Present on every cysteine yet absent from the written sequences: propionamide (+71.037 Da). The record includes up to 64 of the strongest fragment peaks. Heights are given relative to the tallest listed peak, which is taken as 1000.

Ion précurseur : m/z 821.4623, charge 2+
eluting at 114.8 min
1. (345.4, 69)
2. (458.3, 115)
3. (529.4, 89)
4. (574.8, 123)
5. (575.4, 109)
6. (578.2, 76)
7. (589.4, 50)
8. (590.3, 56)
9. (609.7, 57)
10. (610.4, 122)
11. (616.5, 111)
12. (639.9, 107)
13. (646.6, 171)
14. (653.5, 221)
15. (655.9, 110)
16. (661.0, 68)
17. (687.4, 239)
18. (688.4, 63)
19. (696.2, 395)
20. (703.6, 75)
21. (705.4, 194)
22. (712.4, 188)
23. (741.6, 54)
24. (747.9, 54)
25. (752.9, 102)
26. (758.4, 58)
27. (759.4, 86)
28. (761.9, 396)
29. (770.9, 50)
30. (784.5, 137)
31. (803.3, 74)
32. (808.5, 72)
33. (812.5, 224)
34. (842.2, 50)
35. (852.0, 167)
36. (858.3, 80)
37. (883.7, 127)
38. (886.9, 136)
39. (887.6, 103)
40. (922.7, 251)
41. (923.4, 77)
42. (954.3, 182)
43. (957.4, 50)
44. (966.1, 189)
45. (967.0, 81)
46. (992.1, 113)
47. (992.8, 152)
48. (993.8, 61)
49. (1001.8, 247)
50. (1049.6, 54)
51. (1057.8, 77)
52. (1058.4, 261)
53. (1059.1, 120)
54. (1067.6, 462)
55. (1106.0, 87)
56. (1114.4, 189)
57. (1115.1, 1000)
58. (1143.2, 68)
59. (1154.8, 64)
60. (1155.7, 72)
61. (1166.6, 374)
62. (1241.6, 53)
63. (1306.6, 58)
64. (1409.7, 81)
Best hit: LRDQDGVVAIVGSVLT [high]
Mods: none | Matched intensity: 31% | From protein: Amino acid-binding protein (CPZ25_019040, A0A4P9CEZ6) | Location: 98-113 | Taxon: Eubacterium maltosivorans | Neutral mass: 1640.910 Da | Peptide ends: one end was not made by the enzyme | Stretches of unproven order: L1-G6, G12-S13
What each peak is: y6 at 575.4; y8 at 759.4; y10 at 957.4; b7 at 784.5; b8 at 883.7; b9 at 954.3; b10 at 1067.6; b11 at 1166.6; b13^2 at 655.9; b14 at 1409.7; b14^2 at 705.4; b15^2 at 761.9; y5-H2O at 458.3; y8-H2O at 741.6; b5-H2O at 610.4; b10-H2O at 1049.6; precursor-H2O^2 at 812.5

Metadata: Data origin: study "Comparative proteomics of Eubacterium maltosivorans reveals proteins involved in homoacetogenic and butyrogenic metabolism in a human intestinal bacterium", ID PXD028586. Sample organism: Eubacterium maltosivorans. Enzymatic digestion was performed using trypsin. How were the spectra acquired? On LTQ Orbitrap, using CID. Fragment masses are of low resolution, good to about 0.5 m/z.